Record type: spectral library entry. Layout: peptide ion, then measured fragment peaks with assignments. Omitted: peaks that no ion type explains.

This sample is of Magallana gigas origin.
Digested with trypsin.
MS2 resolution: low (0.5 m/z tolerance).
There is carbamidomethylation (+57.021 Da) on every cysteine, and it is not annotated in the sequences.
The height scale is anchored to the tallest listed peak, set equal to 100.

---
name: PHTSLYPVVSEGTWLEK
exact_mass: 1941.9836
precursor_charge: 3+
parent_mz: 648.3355
mzs: [398.86,448.37,497.95,524.83,541.30,596.93,605.99,622.79,634.47,676.42,699.39,733.33,734.43,778.05,834.62,862.46,895.47,899.11,949.45]
intensities: [26,44,78,27,34,73,90,35,34,32,44,100,25,26,40,28,35,62,58]
annotation: ["b(7)^2","b(8)^2","b(9)^2","y(9)^2","b(10)^2","b(11)-18^2","b(11)^2","y(11)^2","b(12)^2","y(5)","b(6)","y(6)","y(6) M+1","b(14)^2","b(15)^2","y(7)","b(8)","b(16)^2","y(8)"]
Confidence: 99%

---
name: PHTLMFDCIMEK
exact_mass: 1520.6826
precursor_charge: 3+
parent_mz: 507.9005
mzs: [364.32,398.35,407.32,421.85,449.28,471.92,520.16,537.39,558.34,580.28,623.66,679.47,680.33,688.46,727.42,795.34,942.46]
intensities: [27,33,37,64,25,100,26,21,35,76,34,16,39,74,18,50,23]
annotation: ["b(6)^2","y(6)^2","y(3)","b(7)^2","b(4)","y(7)^2","y(4)","y(8)^2","b(9)^2","b(5)","b(10)^2","b(11)-18^2","y(5)","b(11)^2","b(6)","y(6)","y(7)"]
Confidence: 99%